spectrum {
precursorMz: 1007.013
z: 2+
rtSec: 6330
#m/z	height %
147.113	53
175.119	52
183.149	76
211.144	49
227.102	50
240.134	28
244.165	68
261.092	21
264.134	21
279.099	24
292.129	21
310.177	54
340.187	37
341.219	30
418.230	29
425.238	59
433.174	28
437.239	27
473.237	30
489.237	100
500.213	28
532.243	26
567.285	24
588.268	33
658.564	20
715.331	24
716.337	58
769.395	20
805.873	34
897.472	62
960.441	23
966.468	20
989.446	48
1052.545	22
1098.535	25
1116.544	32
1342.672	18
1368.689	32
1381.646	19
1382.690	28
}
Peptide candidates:
1. LVQYHQM[+15.9949]TVPLVDYYK (confidence 0.90)
Modifications: oxidation on M7
Calculated mass: 2012.0077 Da
Matched intensity: 27%
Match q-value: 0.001
Protein match: Adenylate kinase (let-754, P34346)
Location: 198-213
Protein's organism: Caenorhabditis elegans
Observed mass: 2012.011 Da
Stretches of unproven order: L1-Q3, Y4-Q6, M7-V9, P10-V12
Matched peaks: 147.113: y1+ | 310.177: y2+ | 341.219: b3+ | 425.238: PLVD internal | 473.237: y3+ | 588.268: y4+ | 769.395: b6+ | 897.472: y7+ | 1098.535: b9-H2O+ | 1116.544: b9+

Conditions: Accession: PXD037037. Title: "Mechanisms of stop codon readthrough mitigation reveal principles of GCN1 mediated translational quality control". Species in the dataset: Caenorhabditis elegans and Homo sapiens. The digesting enzyme was trypsin. Tandem mass spectra were obtained on Q Exactive HF by means of HCD fragmentation.